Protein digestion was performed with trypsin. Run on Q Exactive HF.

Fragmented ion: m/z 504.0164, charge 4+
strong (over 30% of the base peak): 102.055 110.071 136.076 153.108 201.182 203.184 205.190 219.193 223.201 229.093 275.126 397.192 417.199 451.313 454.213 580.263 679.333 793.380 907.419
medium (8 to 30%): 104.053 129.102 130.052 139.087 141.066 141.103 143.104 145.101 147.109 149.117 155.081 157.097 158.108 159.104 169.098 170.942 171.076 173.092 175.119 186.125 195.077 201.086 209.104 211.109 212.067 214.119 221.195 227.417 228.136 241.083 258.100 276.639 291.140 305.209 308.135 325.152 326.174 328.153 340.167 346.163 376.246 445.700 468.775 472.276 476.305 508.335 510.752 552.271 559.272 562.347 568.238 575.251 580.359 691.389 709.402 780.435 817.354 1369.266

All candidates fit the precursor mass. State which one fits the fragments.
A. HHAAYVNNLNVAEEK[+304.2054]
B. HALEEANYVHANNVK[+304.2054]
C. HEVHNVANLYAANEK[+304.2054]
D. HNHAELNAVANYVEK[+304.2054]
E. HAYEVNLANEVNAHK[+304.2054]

A, which is HHAAYVNNLNVAEEK[+304.2054].

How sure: 99%
Fragment annotation: 451.313 -> y1+ | 580.359 -> y2+ | 709.402 -> y3+ | 780.435 -> y4+ | 275.126 -> b2+ | 346.163 -> b3+ | 417.199 -> b4+ | 209.104 -> b4++ | 580.263 -> b5+ | 679.333 -> b6+ | 340.167 -> b6++ | 793.380 -> b7+ | 397.192 -> b7++ | 907.419 -> b8+ | 454.213 -> b8++ | 510.752 -> b9++ | 562.347 -> y2-H2O+ | 691.389 -> y3-H2O+ | 328.153 -> b3-H2O+ | 445.700 -> b8-NH3++ | 559.272 -> b10-NH3++ | 552.271 -> a5+ | 173.092 -> internal-AE-CO | 186.125 -> internal-VN-CO | 201.086 -> internal-AE | 214.119 -> internal-VN | 228.136 -> internal-NL | 229.093 -> internal-NN | 102.055 -> immonium E | 110.071 -> immonium H | 136.076 -> immonium Y